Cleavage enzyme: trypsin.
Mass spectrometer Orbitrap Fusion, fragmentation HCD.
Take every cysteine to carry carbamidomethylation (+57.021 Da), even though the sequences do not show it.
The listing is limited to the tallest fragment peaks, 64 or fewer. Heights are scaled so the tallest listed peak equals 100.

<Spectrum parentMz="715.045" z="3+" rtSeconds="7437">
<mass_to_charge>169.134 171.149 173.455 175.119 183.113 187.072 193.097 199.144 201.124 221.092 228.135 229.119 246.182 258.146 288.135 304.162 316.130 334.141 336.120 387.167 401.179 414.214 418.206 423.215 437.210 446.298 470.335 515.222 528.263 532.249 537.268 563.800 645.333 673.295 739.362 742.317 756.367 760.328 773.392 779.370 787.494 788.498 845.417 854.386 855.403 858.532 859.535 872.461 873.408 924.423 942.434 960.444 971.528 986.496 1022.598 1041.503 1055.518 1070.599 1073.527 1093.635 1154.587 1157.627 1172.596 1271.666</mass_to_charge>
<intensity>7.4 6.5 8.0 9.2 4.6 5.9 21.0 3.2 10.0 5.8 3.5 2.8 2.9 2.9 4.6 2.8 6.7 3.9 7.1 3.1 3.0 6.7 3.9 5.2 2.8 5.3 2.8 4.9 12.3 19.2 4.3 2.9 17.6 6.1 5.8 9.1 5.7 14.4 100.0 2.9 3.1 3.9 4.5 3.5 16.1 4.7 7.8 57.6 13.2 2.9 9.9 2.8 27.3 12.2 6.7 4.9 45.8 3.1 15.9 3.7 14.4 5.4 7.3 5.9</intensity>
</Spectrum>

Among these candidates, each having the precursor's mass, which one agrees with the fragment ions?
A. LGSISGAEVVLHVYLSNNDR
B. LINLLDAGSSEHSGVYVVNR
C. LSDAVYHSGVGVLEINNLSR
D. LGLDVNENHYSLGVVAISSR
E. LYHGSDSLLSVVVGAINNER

(E)

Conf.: confident, 99%
Fragment ions:
  175.12 y1
  304.16 y2
  418.21 y3
  532.25 y4
  645.33 y5
  773.39 y7
  872.46 y8
  971.53 y9
  1070.60 y10
  1157.63 y11
  414.21 b3
  673.30 b6
  760.33 b7
  873.41 b8
  437.21 b8^2+
  986.50 b9
  1073.53 b10
  537.27 b10^2+
  1172.60 b11
  1271.67 b12
  401.18 y3-NH3
  515.22 y4-NH3
  756.37 y7-NH3
  742.32 b7-H2O
  855.40 b8-H2O
  1055.52 b10-H2O
  528.26 b10-H2O^2+
  1154.59 b11-H2O
  845.42 a8
  171.15 internal-VV-CO
  183.11 internal-SL-H2O
  199.14 internal-VV
  201.12 internal-SL
  228.14 internal-IN